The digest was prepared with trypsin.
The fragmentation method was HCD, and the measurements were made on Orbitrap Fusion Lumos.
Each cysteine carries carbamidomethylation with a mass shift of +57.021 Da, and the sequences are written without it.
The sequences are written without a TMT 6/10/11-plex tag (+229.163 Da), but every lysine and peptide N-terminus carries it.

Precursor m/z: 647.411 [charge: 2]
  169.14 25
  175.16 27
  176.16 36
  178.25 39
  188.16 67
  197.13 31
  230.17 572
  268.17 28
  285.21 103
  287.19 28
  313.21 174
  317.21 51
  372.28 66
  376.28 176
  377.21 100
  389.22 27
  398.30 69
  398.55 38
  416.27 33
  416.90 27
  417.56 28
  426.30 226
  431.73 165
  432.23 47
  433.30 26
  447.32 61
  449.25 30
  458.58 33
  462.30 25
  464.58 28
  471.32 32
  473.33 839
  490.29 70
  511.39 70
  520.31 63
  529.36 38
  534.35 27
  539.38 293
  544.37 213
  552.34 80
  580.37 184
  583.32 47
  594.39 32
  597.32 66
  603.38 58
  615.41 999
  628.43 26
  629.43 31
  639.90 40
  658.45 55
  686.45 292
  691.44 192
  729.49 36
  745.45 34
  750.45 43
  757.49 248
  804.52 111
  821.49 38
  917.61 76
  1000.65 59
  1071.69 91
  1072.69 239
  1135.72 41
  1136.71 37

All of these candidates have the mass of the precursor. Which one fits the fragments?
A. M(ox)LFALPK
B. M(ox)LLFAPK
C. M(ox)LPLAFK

B fits best. b and y ions matched in the spectrum: 7 for A, 11 for B and 6 for C.

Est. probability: 0.99
Peak assignments:
m/z 230.17: cleaved tag
m/z 376.28: y1+
m/z 377.21: b1+
m/z 426.30: b2-CH4SO+
m/z 462.30: a2+
m/z 473.33: y2+
m/z 490.29: b2+
m/z 539.38: b3-CH4SO+
m/z 544.37: y3+
m/z 603.38: b3+
m/z 615.41: precursor-CH4SO++
m/z 686.45: b4-CH4SO+
m/z 691.44: y4+
m/z 750.45: b4+
m/z 757.49: b5-CH4SO+
m/z 804.52: y5+
m/z 821.49: b5+
m/z 917.61: y6+